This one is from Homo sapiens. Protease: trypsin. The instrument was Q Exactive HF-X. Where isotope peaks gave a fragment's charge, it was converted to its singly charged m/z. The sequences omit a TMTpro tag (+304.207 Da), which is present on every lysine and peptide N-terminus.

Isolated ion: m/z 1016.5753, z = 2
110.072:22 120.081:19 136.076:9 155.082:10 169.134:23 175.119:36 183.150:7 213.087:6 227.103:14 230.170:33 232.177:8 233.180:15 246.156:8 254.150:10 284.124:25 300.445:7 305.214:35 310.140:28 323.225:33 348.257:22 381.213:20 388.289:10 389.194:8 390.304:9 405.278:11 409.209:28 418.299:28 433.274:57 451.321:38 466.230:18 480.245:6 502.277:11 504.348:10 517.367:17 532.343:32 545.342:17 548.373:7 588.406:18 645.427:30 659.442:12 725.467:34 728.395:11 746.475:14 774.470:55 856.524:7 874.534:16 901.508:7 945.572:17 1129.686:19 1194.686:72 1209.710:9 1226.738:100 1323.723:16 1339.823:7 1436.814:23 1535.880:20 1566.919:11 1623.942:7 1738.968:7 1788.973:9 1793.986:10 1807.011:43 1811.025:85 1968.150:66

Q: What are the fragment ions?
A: 175.119 [y1] | 246.156 [y2] | 545.342 [y5] | 901.508 [y8] | 433.274 [b1] | 532.343 [b2] | 645.427 [b3] | 774.470 [b4] | 1194.686 [y11-CH4SO] | 1323.723 [y12-CH4SO] | 1436.814 [y13-CH4SO] | 1535.880 [y14-CH4SO] | 405.278 [a1] | 504.348 [a2] | 746.475 [a4] | 305.214 [intact tag]

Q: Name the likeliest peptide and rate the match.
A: QVLEPLM[Oxidation]NLEVTVAR
Confidence: 99%

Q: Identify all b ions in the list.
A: b1, b2, b3 and b4.

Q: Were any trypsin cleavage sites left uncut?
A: It has none.

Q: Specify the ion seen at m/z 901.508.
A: The ion y8 accounts for m/z 901.508: the last 8 residues (NLEVTVAR), charge 1+.